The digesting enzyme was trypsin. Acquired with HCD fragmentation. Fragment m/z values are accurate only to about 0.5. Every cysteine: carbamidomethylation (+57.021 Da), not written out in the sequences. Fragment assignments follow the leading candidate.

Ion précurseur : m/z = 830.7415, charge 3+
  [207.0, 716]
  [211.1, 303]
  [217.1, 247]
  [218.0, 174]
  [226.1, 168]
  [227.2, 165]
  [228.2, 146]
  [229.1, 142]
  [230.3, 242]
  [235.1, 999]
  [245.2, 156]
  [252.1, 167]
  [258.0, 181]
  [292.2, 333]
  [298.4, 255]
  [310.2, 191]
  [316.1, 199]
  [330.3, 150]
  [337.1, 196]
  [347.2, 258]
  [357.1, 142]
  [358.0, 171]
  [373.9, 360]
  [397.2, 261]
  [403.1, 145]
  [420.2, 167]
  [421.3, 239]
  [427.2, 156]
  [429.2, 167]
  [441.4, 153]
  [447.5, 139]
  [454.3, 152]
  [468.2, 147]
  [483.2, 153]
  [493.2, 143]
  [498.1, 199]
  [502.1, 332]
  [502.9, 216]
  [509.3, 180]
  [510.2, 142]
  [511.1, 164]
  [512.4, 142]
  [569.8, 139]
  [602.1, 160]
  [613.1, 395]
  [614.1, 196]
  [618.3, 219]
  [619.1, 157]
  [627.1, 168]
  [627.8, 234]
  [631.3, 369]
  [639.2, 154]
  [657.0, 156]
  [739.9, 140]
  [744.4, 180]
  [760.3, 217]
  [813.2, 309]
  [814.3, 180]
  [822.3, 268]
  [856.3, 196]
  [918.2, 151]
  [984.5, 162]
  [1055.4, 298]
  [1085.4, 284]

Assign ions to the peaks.
235.1: b2, 207.0: a2, 292.2: y2-18, 1085.4: y9, 397.2: y3, 217.1: b2-18, 310.2: y2, 627.1: y11^2, 984.5: y8, 639.2: y5, 739.9: y13^2

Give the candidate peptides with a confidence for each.
YAFPIYKEPQPATSEEELSYK
ID confidence: 99%